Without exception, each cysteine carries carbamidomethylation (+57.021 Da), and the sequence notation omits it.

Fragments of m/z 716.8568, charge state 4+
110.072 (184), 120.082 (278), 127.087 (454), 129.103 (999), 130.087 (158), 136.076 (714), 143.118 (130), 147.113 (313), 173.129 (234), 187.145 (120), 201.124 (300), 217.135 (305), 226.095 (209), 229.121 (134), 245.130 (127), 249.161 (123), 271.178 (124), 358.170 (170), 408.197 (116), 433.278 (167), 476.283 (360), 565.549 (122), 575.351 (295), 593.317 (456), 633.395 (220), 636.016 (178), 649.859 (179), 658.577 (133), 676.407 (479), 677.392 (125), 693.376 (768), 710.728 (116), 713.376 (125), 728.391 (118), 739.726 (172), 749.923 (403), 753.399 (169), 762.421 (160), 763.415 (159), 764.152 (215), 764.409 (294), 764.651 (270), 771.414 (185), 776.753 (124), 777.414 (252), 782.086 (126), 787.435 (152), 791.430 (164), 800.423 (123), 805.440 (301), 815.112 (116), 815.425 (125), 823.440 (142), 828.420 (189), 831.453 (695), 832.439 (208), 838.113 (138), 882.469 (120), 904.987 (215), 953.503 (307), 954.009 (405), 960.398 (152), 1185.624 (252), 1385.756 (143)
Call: K(+43.01)GEVEEDEPFYLSLPERLNIDNSK (0.40); alternatively none of these (0.60)
Precursor neutral mass: 2863.398 Da
Explained peaks:
110.072 184 n/a
120.082 278 imm F
127.087 454 n/a
129.103 999 y1-H2O+
130.087 158 y1-NH3+
136.076 714 imm Y
143.118 130 n/a
147.113 313 y1+
173.129 234 n/a
187.145 120 n/a
201.124 300 n/a
217.135 305 n/a
226.095 209 n/a
229.121 134 b4++
245.130 127 n/a
249.161 123 n/a
271.178 124 n/a
358.170 170 b3+
408.197 116 n/a
433.278 167 n/a
476.283 360 n/a
565.549 122 n/a
575.351 295 n/a
593.317 456 y10++
633.395 220 n/a
636.016 178 y16+++
649.859 179 y11++
658.577 133 n/a
676.407 479 n/a
677.392 125 n/a
693.376 768 y12++
710.728 116 n/a
713.376 125 n/a
728.391 118 n/a
739.726 172 n/a
749.923 403 y13++
753.399 169 n/a
762.421 160 n/a
763.415 159 n/a
764.152 215 n/a
764.409 294 n/a
764.651 270 n/a
771.414 185 n/a
776.753 124 n/a
777.414 252 n/a
782.086 126 n/a
787.435 152 n/a
791.430 164 n/a
800.423 123 n/a
805.440 301 n/a
815.112 116 n/a
815.425 125 n/a
823.440 142 n/a
828.420 189 n/a
831.453 695 y14++
832.439 208 n/a
838.113 138 n/a
882.469 120 n/a
904.987 215 y15++
953.503 307 y16++
954.009 405 y16++ M+1
960.398 152 n/a
1185.624 252 y10+
1385.756 143 y12+

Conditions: The study covers Anolis carolinensis and Pogona vitticeps. Experimental condition: material: back skin. The proteins underwent trypsin digestion. Run on Orbitrap Exploris 480, fragmented with HCD.